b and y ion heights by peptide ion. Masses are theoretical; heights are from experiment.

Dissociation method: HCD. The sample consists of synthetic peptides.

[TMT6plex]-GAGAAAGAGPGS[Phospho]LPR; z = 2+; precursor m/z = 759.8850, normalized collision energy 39
175.119, 99.0 "y1"; 272.172, 100.0 "y2"; 287.192, 48.0 "b1"; 358.229, 42.0 "b2"; 385.256, 29.0 "y3"; 415.250, 32.0 "b3"; 486.287, 69.0 "b4"; 557.324, 73.0 "b5"
628.362, 57.0 "b6"; 685.383, 59.0 "b7"; 756.420, 80.0 "b8"; 813.442, 87.0 "b9"; 967.516, 11.0 "b11"

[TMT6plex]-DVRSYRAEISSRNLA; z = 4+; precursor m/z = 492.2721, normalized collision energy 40
203.139, 2.0 "y2"; 300.687, 3.0 "b3++"; 336.193, 2.0 "b6+++"; 344.203, 4.0 "b4++"; 345.197, 100.0 "b1"; 402.886, 3.0 "b8+++"; 425.735, 1.0 "b5++"; 444.266, 3.0 "b2"
469.591, 1.0 "b10+++"; 473.283, 1.0 "y4"; 498.602, 1.0 "b11+++"; 508.274, 1.0 "y13+++"; 539.304, 1.0 "b7++"; 541.297, 55.0 "y14+++"; 560.315, 5.0 "y5"; 640.341, 1.0 "y11++"
647.347, 12.0 "y6"; 683.857, 6.0 "y12++"; 747.399, 1.0 "b11++"; 760.431, 5.0 "y7"; 889.474, 1.0 "y8"; 960.511, 1.0 "y9"

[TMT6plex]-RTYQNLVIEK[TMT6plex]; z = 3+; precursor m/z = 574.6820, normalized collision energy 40
193.639, 3.0 "b1++"; 244.163, 4.0 "b2++"; 309.705, 2.0 "y3++"; 325.695, 4.0 "b3++"; 376.276, 46.0 "y1"; 386.271, 3.0 "b1"; 389.724, 18.0 "b4++"; 446.746, 100.0 "b5++"
487.319, 9.0 "b2"; 503.288, 59.0 "b6++"; 505.318, 65.0 "y2"; 552.822, 27.0 "b7++"; 609.364, 5.0 "b8++"; 618.402, 75.0 "y3"; 650.382, 5.0 "b3"; 673.885, 3.0 "b9++"
717.471, 27.0 "y4"; 778.441, 5.0 "b4"; 830.555, 3.0 "y5"; 892.484, 19.0 "b5"; 944.598, 1.0 "y6"; 1005.568, 7.0 "b6"; 1104.636, 4.0 "b7"

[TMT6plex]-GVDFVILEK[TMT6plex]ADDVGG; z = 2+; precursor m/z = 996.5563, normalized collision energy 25
386.260, 5.0 "b2"; 501.287, 34.0 "b3"; 648.355, 4.0 "b4"; 730.450, 15.0 "b9++"; 747.424, 11.0 "b5"; 765.968, 9.0 "b10++"; 823.482, 51.0 "b11++"; 860.508, 10.0 "b6"
880.995, 100.0 "b12++"; 890.478, 10.0 "y7"; 930.530, 49.0 "b13++"; 959.040, 14.0 "b14++"; 973.592, 6.0 "b7"; 1019.521, 6.0 "y8"; 1102.635, 5.0 "b8"; 1132.605, 9.0 "y9"
1245.689, 10.0 "y10"; 1344.757, 3.0 "y11"; 1491.826, 15.0 "y12"

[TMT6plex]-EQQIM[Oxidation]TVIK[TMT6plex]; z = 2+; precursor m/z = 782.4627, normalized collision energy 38
359.213, 69.0 "b1"; 376.276, 100.0 "y1"; 487.271, 49.0 "b2"; 489.360, 53.0 "y2"; 588.428, 43.0 "y3"; 615.330, 78.0 "b3"; 689.476, 28.0 "y4"; 728.414, 49.0 "b4"
836.511, 4.0 "y5"; 875.449, 4.0 "b5"; 949.595, 2.0 "y6"; 976.497, 4.0 "b6"; 1075.566, 4.0 "b7"; 1077.654, 1.0 "y7"; 1188.650, 3.0 "b8"; 1205.713, 2.0 "y8"

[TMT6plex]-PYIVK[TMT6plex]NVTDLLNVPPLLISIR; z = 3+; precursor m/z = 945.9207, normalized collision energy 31
175.119, 8.6 "y1"; 288.203, 2.9 "y2"; 375.235, 2.9 "y3"; 454.800, 17.1 "y8++"; 587.373, 8.6 "b6++"; 636.908, 20.0 "b7++"; 687.431, 11.4 "b8++"; 744.945, 74.3 "b9++"
801.487, 42.8 "b10++"; 811.540, 5.7 "y7"; 858.029, 37.1 "b11++"; 908.593, 97.1 "y8"; 915.050, 80.0 "b12++"; 964.585, 100.0 "b13++"; 1007.661, 8.6 "y9"; 1067.662, 8.6 "y17++"
1117.196, 5.7 "y18++"; 1121.704, 28.6 "y10"; 1173.740, 5.7 "b6"; 1234.788, 14.3 "y11"; 1347.872, 25.7 "y12"; 1462.899, 5.7 "y13"; 1563.947, 5.7 "y14"

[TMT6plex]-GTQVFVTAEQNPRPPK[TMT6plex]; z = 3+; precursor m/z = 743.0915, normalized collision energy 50
237.168, 3.0 "y2++"; 285.694, 4.0 "y3++"; 287.192, 22.0 "b1"; 376.276, 76.0 "y1"; 388.239, 35.0 "b2"; 473.328, 66.0 "y2"; 516.298, 100.0 "b3"; 570.381, 56.0 "y3"
615.366, 74.0 "b4"; 633.362, 1.0 "y9++"; 762.435, 42.0 "b5"; 823.535, 9.0 "y5"; 861.503, 11.0 "b6"; 937.578, 2.0 "y6"; 962.551, 6.0 "b7"; 1033.588, 2.0 "b8"
1065.637, 3.0 "y7"; 1162.631, 2.0 "b9"; 1194.679, 1.0 "y8"; 1265.716, 2.0 "y9"; 1366.764, 3.0 "y10"; 1465.832, 2.0 "y11"; 1612.901, 1.0 "y12"

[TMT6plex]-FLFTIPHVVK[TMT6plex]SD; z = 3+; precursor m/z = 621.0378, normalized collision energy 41
377.239, 30.0 "b1"; 457.269, 14.0 "y6++"; 490.323, 50.0 "b2"; 505.795, 7.0 "y7++"; 543.321, 9.0 "b7++"; 578.335, 38.0 "y3"; 592.855, 1.0 "b8++"; 637.391, 66.0 "b3"
677.403, 74.0 "y4"; 738.439, 100.0 "b4"; 776.472, 53.0 "y5"; 851.523, 41.0 "b5"; 913.530, 14.0 "y6"; 1010.583, 12.0 "y7"

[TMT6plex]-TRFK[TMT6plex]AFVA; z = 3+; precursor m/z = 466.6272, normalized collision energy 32
189.123, 100.0 "y2"; 244.163, 73.3 "b2++"; 331.218, 46.7 "b1"; 336.192, 6.7 "y3"; 487.319, 40.0 "b2"; 496.326, 6.7 "b4++"; 531.845, 20.0 "b5++"; 534.332, 26.7 "y7++"
605.379, 100.0 "b6++"; 634.387, 26.7 "b3"; 654.913, 20.0 "b7++"; 911.555, 13.3 "y6"

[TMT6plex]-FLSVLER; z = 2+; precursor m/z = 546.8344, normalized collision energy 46
175.119, 100.0 "y1"; 304.162, 8.0 "y2"; 377.239, 43.0 "b1"; 417.246, 6.0 "y3"; 490.323, 38.0 "b2"; 516.314, 5.0 "y4"; 577.355, 94.0 "b3"; 603.346, 12.0 "y5"
676.423, 28.0 "b4"; 716.430, 10.0 "y6"; 789.507, 5.0 "b5"

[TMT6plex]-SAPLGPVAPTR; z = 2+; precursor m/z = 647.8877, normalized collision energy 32
175.119, 30.0 "y1"; 276.167, 1.0 "y2"; 317.202, 55.0 "b1"; 373.219, 18.0 "y3"; 388.239, 100.0 "b2"; 444.257, 10.0 "y4"; 454.272, 4.0 "y9++"; 485.292, 4.0 "b3"
489.790, 3.0 "y10++"; 543.325, 1.0 "y5"; 598.376, 17.0 "b4"; 640.378, 12.0 "y6"; 655.398, 28.0 "b5"; 697.399, 14.0 "y7"; 752.450, 1.0 "b6"; 810.483, 4.0 "y8"
851.519, 12.0 "b7"; 907.536, 46.0 "y9"; 922.556, 22.0 "b8"; 978.573, 14.0 "y10"

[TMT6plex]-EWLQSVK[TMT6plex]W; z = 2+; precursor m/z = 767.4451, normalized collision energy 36
205.097, 3.0 "y1"; 359.213, 100.0 "b1"; 545.292, 79.0 "b2"; 562.355, 79.0 "y2"; 658.376, 58.0 "b3"; 661.423, 30.0 "y3"; 665.400, 41.0 "b7++"; 748.456, 52.0 "y4"
786.435, 63.0 "b4"; 873.467, 52.0 "b5"; 876.514, 50.0 "y5"; 972.535, 32.0 "b6"; 989.598, 49.0 "y6"; 1175.677, 43.0 "y7"